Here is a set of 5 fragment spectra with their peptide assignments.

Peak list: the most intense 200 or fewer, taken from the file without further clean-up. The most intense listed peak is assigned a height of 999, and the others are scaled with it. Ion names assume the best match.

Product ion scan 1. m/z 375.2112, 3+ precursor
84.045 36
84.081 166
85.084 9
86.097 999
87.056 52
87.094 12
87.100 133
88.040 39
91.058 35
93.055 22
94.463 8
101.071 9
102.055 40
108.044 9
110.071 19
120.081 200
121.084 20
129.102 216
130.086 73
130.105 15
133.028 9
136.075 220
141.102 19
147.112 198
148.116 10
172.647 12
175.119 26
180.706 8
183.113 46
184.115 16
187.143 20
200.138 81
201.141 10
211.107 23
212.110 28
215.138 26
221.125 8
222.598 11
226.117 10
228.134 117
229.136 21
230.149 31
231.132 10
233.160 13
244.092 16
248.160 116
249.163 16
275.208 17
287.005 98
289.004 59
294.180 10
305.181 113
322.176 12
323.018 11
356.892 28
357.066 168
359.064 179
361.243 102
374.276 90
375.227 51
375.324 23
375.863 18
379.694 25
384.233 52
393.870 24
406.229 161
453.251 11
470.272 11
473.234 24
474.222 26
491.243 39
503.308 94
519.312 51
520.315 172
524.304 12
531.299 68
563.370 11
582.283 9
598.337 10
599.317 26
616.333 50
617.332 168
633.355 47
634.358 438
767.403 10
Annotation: 84.045 -> immonium E-18, 84.081 -> immonium K-17, 85.084 -> immonium K-17 M+1, 86.097 -> immonium L/I, 87.056 -> a(1), 87.100 -> immonium L/I M+1, 102.055 -> immonium E, 129.102 -> y(1)-18, 130.086 -> y(1)-17, 130.105 -> y(1)-18 M+1, 136.075 -> immonium Y, 147.112 -> y(1), 148.116 -> y(1) M+1, 200.138 -> a(2), 201.141 -> a(2) M+1, 211.107 -> b(2)-17, 228.134 -> b(2), 229.136 -> b(2) M+1, 230.149 -> y(2)-18, 231.132 -> y(2)-17, 248.160 -> y(2), 249.163 -> y(2) M+1, 361.243 -> y(3), 470.272 -> b(4), 524.304 -> y(4), 582.283 -> b(5)-17, 599.317 -> b(5)
Suggested sequence: NLKNEYLTK picked at isotope +1 (prob. 0.99)

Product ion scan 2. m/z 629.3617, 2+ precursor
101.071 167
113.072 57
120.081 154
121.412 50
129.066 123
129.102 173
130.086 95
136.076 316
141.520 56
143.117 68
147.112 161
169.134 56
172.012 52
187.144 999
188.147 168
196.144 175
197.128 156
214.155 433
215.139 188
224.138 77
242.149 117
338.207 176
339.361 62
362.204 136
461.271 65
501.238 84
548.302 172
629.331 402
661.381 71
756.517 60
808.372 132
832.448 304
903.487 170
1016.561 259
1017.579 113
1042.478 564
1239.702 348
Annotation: 101.071 -> a(1), 129.102 -> y(1)-18, 130.086 -> y(1)-17, 147.112 -> y(1), 214.155 -> a(2), 224.138 -> b(2)-18, 242.149 -> b(2), 338.207 -> b(3)-17, 362.204 -> y(3), 461.271 -> y(4), 548.302 -> y(5), 661.381 -> y(6), 832.448 -> y(8), 903.487 -> y(9), 1016.561 -> y(10)
Suggested sequence: QILAGNISVNTK (prob. 0.99)

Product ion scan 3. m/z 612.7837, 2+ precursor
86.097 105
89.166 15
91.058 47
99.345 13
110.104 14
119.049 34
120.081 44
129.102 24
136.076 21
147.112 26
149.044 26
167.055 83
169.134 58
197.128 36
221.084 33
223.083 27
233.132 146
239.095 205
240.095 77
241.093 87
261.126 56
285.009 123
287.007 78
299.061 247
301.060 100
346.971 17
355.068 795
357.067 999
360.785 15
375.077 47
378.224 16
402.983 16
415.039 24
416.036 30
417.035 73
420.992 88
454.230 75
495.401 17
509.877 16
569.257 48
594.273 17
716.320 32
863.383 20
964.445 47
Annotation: 86.097 -> immonium L/I, 120.081 -> immonium F, 129.102 -> y(1)-18, 136.076 -> immonium Y, 147.112 -> y(1), 197.128 -> b(2)-64, 233.132 -> a(2), 261.126 -> b(2), 454.230 -> y(4), 569.257 -> y(5), 716.320 -> y(6), 863.383 -> y(7), 964.445 -> y(8)
Suggested sequence: M(+15.99)LTFFN(+0.98)SGYK (prob. 0.90)

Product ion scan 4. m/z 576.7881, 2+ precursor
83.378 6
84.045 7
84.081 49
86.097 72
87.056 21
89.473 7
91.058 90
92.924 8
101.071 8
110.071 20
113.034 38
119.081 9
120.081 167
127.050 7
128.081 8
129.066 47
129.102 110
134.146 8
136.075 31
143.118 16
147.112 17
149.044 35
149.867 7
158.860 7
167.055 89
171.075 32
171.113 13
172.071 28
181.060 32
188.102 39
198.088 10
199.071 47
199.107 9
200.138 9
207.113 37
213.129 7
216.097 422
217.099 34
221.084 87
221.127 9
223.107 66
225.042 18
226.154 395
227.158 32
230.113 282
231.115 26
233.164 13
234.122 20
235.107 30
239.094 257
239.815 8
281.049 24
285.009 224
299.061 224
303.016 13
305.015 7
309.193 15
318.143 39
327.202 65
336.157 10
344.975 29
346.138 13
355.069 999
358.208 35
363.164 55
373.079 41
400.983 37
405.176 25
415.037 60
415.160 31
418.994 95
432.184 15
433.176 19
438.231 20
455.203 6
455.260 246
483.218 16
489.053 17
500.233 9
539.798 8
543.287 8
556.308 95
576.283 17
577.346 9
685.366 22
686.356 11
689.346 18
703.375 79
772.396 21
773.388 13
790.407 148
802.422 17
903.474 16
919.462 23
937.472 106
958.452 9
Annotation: 84.081 -> immonium K-17, 87.056 -> immonium N, 120.081 -> immonium F, 188.102 -> a(2), 198.088 -> b(2)-18, 199.071 -> b(2)-17, 216.097 -> b(2), 217.099 -> b(2) M+1, 230.113 -> y(2), 231.115 -> y(2) M+1, 309.193 -> internal-TPK-18, 327.202 -> internal-TPK, 346.138 -> b(3)-17, 358.208 -> y(3), 363.164 -> b(3), 432.184 -> b(4)-18, 438.231 -> y(4)-17, 455.260 -> y(4), 556.308 -> y(5), 685.366 -> y(6)-18, 703.375 -> y(6), 772.396 -> y(7)-18, 790.407 -> y(7), 919.462 -> y(8)-18, 937.472 -> y(8)
Suggested sequence: TNFSFTPKPN (prob. 0.99)

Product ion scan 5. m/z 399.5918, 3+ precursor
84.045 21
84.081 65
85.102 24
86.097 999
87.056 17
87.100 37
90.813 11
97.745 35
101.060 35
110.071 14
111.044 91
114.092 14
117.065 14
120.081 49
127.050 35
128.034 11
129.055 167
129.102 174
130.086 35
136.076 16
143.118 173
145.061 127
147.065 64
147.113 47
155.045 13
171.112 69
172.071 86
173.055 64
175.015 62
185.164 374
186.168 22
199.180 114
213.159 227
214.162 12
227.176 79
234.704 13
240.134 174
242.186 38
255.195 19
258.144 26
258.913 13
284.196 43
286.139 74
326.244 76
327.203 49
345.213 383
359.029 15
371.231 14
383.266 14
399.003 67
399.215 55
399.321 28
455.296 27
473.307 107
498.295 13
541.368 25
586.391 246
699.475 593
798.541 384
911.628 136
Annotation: 84.081 -> immonium K-17, 86.097 -> immonium L/I, 87.100 -> immonium L/I M+1, 129.102 -> y(1)-18, 130.086 -> y(1)-17, 143.118 -> internal-GI-28, 145.061 -> a(2), 147.113 -> y(1), 155.045 -> b(2)-18, 171.112 -> internal-GI, 173.055 -> b(2), 185.164 -> internal-IV-28, 186.168 -> internal-IV-28 M+1, 199.180 -> internal-II-28, 213.159 -> internal-IV, 214.162 -> internal-IV M+1, 227.176 -> internal-II, 242.186 -> internal-IK, 258.144 -> a(3), 284.196 -> internal-GII, 286.139 -> b(3), 326.244 -> internal-IIV, 327.203 -> y(3)-18, 345.213 -> y(3), 383.266 -> internal-GIIV, 455.296 -> y(4)-18, 473.307 -> y(4), 498.295 -> b(5), 541.368 -> y(10)^2, 586.391 -> y(5), 699.475 -> y(6), 798.541 -> y(7), 911.628 -> y(8)
Suggested sequence: N(+0.98)GIIVIIKPTK (prob. 0.98)

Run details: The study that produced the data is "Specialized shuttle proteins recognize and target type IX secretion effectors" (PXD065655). Taxonomy: Flavobacterium johnsoniae. The proteins underwent trypsin digestion. Spectrometer: Q Exactive Plus. These are deconvoluted peaks, so an ion of higher charge, the precursor included, can appear at its 1+ m/z.